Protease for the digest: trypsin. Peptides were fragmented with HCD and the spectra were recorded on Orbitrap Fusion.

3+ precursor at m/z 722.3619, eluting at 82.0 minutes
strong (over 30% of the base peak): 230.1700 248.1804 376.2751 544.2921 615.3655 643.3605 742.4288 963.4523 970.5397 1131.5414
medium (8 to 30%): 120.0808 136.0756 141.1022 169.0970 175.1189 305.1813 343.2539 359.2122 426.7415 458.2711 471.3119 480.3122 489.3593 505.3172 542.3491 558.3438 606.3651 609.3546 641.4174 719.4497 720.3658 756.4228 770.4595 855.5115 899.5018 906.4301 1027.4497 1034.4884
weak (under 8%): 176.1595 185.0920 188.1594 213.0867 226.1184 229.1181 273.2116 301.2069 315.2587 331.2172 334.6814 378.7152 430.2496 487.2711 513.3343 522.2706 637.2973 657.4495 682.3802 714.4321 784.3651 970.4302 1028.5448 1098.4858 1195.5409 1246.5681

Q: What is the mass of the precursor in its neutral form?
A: Using (m/z − 1.00728) × 3, the mass is 2164.064 Da.

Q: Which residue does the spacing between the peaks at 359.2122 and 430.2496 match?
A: They sit 71.0374 apart, and that matches alanine (A) (residue mass 71.0371).

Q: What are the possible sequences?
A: (+229.16)-EAGGVVIDPAGGEFDIM(+15.99)SR
Confidence: high

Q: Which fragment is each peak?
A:
- 175.1189: y1
- 522.2706: y4
- 637.2973: y5
- 784.3651: y6
- 970.4302: y8
- 1027.4497: y9
- 1098.4858: y10
- 1195.5409: y11
- 359.2122: b1
- 430.2496: b2
- 487.2711: b3
- 544.2921: b4
- 643.3605: b5
- 742.4288: b6
- 855.5115: b7
- 970.5397: b8
- 458.2711: y4-CH4SO
- 720.3658: y6-CH4SO
- 906.4301: y8-CH4SO
- 963.4523: y9-CH4SO
- 1034.4884: y10-CH4SO
- 1131.5414: y11-CH4SO
- 1246.5681: y12-CH4SO
- 331.2172: a1
- 615.3655: a5
- 714.4321: a6
- 226.1184: PAG internal
- 120.0808: imm(F)
- 230.1700: cleaved tag

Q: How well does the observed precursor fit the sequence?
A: Using the theoretical m/z of 722.3631, one obtains an error of -1.6 ppm.

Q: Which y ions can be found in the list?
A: y1, y4, y5, y6, y8, y9, y10 and y11.